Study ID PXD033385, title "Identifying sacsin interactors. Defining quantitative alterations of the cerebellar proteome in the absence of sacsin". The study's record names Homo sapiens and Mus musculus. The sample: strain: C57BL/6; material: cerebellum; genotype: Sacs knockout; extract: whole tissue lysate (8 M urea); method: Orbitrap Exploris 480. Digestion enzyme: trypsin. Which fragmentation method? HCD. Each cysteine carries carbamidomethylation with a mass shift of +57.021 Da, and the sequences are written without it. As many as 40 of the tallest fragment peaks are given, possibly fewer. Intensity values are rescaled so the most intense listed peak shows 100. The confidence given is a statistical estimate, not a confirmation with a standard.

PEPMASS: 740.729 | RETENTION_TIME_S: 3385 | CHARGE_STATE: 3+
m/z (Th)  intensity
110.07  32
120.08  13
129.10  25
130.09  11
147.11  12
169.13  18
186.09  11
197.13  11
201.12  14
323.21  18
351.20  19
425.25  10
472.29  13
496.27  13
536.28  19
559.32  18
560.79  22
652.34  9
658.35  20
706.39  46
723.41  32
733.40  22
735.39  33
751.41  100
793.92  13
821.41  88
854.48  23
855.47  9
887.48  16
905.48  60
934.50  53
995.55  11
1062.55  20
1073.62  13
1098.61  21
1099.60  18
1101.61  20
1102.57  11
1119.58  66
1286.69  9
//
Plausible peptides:
- Q(deam)TPRPAVPGPVGQLDFSPVTR (prob. 99%)
Modified residues: deamidation on Q1 | Measured neutral mass: 2219.165 Da | Residues the ladder does not order: Q1-T2, P3-A6, P8-G9, P10-V11, P18-R21
Annotated peaks: 751.41: b(7), 821.41: y(7), 1119.58: y(10), 905.48: b(9), 934.50: y(8), 706.39: y(6), 735.39: y(14)^2+, 723.41: a(7), 733.40: b(7)-H2O, 1101.61: b(11), 658.35: y(12)^2+, 1062.55: y(9), 536.28: PGPVGQ internal, 351.20: VPGP internal, 559.32: y(5), 169.13: VP-CO internal, 887.48: b(9)-H2O, 201.12: VT internal, 120.08: imm(F), 472.29: y(4), 197.13: VP internal, 186.09: GQ internal, 995.55: y(19)^2+, 652.34: b(6), 1286.69: b(13)